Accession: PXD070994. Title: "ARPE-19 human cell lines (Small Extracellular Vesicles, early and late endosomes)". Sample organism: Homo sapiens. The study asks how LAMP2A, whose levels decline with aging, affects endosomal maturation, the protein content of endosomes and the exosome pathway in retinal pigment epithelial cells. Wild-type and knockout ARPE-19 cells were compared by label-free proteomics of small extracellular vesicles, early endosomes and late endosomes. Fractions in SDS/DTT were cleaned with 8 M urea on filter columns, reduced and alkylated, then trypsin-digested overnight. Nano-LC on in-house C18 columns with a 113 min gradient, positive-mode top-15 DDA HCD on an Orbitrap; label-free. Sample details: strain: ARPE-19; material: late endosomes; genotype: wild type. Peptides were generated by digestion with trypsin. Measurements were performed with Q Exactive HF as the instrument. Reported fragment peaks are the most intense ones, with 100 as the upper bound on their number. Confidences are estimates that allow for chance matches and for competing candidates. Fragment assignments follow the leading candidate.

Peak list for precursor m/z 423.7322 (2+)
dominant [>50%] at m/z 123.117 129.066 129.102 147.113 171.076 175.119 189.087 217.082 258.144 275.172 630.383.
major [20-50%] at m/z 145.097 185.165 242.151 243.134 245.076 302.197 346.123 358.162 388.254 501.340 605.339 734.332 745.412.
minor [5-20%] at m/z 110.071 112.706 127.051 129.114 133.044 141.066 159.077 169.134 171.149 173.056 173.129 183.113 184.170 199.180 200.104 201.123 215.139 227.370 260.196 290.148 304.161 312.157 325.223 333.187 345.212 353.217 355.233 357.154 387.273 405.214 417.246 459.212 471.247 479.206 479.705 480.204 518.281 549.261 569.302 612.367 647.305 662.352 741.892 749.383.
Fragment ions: y1-H2O at 129.102, y1 at 147.113, a2 at 189.087, b2 at 217.082, y2-NH3 at 258.144, y2 at 275.172, b3 at 346.123, internal LIQ at 355.233, internal DEL at 358.162, y3 at 388.254, b4 at 459.212, internal DELI at 471.247, y4 at 501.340, y5-H2O at 612.367, y5 at 630.383, y6 at 745.412
Best candidate: TDELIQK - 0.99
Modifications: none | Molecular formula: C36H63N9O14 | Calculated monoisotopic mass: 845.4494 Da | Precursor error: +0.5 ppm | Matched intensity: 46% | Bonds covered: 6 of 6 | Species: Homo sapiens | Residues the ladder does not order: none